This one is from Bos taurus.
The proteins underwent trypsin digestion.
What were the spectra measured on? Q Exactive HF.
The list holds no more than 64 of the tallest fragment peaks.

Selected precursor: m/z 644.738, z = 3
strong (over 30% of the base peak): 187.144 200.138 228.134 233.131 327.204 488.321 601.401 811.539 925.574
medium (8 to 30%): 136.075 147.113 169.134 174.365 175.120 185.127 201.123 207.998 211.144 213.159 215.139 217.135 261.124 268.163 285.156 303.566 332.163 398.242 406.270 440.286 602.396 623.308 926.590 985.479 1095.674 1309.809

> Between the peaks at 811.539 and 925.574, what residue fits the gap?
Spacing 114.035 -> asparagine (N), residue mass 114.043.

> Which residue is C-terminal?
R (arginine).

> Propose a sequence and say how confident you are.
NLVLIAGGVGINPLLSILR (secure)

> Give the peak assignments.
y1 175.120
int(IA) 185.127
a2 200.138
int(LS) 201.123
int(PL) 211.144
int(LV) 213.159
b2 228.134
int(GIN) 285.156
b3 327.204
y7(2+) 406.270
b4 440.286
y4 488.321
y5 601.401
y7 811.539
y8 925.574
y10 1095.674

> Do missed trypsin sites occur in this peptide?
Zero missed sites.

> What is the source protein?
Oxidoreductase NAD-binding domain-containing protein 1 (OXNAD1, Q58DM7), residues 168 to 186.

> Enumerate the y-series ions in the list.
y1, y4, y5, y7, y8 and y10.